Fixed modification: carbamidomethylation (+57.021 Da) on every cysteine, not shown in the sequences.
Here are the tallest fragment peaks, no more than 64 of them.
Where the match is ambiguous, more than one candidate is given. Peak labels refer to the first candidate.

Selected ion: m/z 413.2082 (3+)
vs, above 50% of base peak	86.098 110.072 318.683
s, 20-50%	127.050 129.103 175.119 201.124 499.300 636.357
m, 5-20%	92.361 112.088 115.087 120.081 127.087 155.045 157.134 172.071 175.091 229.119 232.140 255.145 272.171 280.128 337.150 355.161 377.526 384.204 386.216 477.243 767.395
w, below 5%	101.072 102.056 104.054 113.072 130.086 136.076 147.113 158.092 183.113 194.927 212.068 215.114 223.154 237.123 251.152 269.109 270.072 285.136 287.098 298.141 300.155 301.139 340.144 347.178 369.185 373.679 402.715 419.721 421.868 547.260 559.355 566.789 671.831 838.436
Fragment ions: 86.098 imm. L/I, 104.054 imm. M, 110.072 imm. H, 112.088 imm. R-NH3, 155.045 b2-NH3, 158.092 y1-NH3, 172.071 b2, 175.119 y1, 201.124 int. DI-CO, 223.154 int. HI-CO, 229.119 int. DI, 251.152 int. HI, 255.145 y2-NH3, 269.109 int. MH, 270.072 b3-NH3, 272.171 y2, 287.098 b3, 300.155 int. DIA, 318.683 y5^2+, 340.144 int. AMH, 369.185 y3-NH3, 384.204 y6^2+, 386.216 y3, 419.721 y7^2+, 499.300 y4, 636.357 y5, 767.395 y6, 838.436 y7
Potential peptides:
#1 GNDIAMHINPR (0.99)
Modifications: none
Molecular formula: C51H84N18O16S
Calculated monoisotopic mass: 1236.6033 Da
Precursor mass error: -0.5 ppm
Explained intensity: 64%
Cleavages seen: 9 of 10
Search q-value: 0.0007

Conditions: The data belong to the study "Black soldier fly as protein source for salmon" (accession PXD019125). In terms of species, the sample is from Salmo salar. Sample conditions: material: skin mucus; time: 7 weeks of feeding. The digest was prepared with trypsin. The measurements used Q Exactive as the mass spectrometer and HCD for fragmentation.